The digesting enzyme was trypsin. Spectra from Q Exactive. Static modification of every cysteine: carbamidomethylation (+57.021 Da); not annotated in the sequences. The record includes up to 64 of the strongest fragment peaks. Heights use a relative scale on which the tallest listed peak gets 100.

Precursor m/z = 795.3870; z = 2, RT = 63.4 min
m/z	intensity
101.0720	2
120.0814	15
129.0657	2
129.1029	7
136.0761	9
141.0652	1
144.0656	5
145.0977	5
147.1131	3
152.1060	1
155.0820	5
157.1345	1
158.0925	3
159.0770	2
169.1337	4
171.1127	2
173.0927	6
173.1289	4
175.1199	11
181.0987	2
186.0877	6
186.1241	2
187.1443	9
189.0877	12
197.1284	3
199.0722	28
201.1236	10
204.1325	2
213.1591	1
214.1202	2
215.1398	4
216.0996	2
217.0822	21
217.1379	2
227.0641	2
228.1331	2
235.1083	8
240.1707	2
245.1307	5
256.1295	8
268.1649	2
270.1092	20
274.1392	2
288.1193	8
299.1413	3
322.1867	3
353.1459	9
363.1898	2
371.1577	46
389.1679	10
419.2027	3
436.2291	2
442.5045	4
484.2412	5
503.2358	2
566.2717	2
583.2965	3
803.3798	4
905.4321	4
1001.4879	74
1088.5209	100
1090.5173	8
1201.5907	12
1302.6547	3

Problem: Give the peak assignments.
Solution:
120.08  immonium F
136.08  immonium Y
141.07  internal TG-H2O
145.10  internal TA-CO
155.08  internal TA-H2O
158.09  y1-NH3
159.08  internal TG
173.09  internal TA
173.13  internal IS-CO
175.12  y1
187.14  internal TI-CO
189.09  a2
197.13  internal TI-H2O
199.07  b2-H2O
201.12  internal IS
215.14  internal TI
217.08  b2
256.13  internal PTG
270.11  b3-H2O
274.14  internal TAT
288.12  b3
322.19  y2
371.16  b4-H2O
389.17  b4
419.20  y3-NH3
436.23  y3
484.24  b5-H2O
566.27  y4-NH3
583.30  y4
803.38  y6
1001.49  y8
1088.52  y9
1201.59  y10
1302.65  y11

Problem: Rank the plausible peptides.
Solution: DTATISPTGYFNFR
Match probability: 99%

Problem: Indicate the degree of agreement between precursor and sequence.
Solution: Against the calculated m/z of 795.3834, the error is +4.6 ppm.

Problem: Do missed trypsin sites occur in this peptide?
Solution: No.

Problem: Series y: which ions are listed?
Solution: y1, y2, y3, y4, y6, y8, y9, y10 and y11.

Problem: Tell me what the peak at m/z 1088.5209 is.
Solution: m/z 1088.5209 is identified as y9, representing the last 9 residues (SPTGYFNFR), charge 1+.